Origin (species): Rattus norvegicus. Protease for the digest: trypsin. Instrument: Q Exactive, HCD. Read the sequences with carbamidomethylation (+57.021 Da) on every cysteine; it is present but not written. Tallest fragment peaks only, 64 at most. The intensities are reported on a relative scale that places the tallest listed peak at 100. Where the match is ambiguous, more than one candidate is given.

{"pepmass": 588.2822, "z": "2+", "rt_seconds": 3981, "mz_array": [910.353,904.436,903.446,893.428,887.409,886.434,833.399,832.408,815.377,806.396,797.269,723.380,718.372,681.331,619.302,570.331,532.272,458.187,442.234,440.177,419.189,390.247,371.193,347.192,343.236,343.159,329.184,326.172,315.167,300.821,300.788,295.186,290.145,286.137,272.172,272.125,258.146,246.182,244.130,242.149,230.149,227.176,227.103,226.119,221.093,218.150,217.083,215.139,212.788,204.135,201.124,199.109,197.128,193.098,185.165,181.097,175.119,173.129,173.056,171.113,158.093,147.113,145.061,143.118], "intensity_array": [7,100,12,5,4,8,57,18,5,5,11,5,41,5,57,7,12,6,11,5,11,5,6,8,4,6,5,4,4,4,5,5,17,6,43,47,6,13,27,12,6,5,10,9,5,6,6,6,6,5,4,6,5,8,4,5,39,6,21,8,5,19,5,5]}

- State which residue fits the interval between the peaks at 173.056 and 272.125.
  It works out to 99.069, which fits valine (V) (residue mass 99.068).

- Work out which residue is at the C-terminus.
  R, that is, arginine.

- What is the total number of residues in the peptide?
  Peptide length = 11 residues.

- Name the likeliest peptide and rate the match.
  DGVAN(deam)VSIEDR (prob. 0.99)

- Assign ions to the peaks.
  143.118 (int(VA-CO)), 145.061 (a2+), 158.093 (y1-NH3+), 171.113 (int(VA)), 173.056 (b2+), 173.129 (int(SI-CO)), 175.119 (y1+), 201.124 (int(SI)), 244.130 (a3+), 272.125 (b3+), 286.137 (int(VAN(deam))), 290.145 (y2+), 315.167 (a4+), 343.159 (b4+), 419.189 (y3+), 440.177 (b5-H2O+), 458.187 (b5+), 532.272 (y4+), 619.302 (y5+), 718.372 (y6+), 833.399 (y7+), 887.409 (y8-NH3+), 904.436 (y8+)

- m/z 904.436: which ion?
  You are looking at y8+ at m/z 904.436, which corresponds to the last 8 residues (ANVSIEDR), charge 1+.

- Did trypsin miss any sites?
  Missed sites: 0.

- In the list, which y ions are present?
  y1, y2, y3, y4, y5, y6, y7 and y8.